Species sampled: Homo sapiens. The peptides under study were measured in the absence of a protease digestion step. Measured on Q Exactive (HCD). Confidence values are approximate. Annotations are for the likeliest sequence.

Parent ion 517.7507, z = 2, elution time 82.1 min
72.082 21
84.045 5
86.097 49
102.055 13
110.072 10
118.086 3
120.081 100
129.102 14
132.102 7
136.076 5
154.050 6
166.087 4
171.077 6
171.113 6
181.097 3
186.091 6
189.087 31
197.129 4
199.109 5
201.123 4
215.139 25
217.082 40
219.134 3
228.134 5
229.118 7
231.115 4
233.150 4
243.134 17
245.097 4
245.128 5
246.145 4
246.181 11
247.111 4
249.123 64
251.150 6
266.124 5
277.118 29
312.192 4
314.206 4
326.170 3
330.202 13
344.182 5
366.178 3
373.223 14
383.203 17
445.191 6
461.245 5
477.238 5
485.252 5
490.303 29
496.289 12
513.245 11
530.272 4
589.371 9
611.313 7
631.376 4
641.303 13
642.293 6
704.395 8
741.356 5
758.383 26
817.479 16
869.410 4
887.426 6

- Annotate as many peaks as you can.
  y1 +V (118.086) | y2 +Q (246.145) | y3 +H (383.203) | y4 +I (496.289) | y5 +D (611.313) | y6 +F (758.383) | y7 +E (887.426) | b2 +FE (277.118) | y2-18 (228.134) | y2-17 (229.118) | y3-17 (366.178) | y6-17 (741.356) | y7-18 (869.410) | a2 (249.123) | int. IH (251.150) | int. HQ (266.124) | int. FDIH (513.245) | imm. V (72.082) | imm. E-18 (84.045) | imm. L/I (86.097) | imm. E (102.055) | imm. H (110.072) | imm. F (120.081)

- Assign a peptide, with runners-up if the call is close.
  FEFDIHQV
Estimated confidence: 0.99

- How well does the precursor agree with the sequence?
  The expected m/z is 517.7507, making the error 0.0 ppm.

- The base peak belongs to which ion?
  At m/z 120.081: imm. F, corresponding to the immonium ion of phenylalanine.

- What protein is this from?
  Nuclear pore complex protein Nup85 (NUP85, Q9BW27), residues 353 to 360.

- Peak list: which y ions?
  y1, y2, y3, y4, y5, y6 and y7.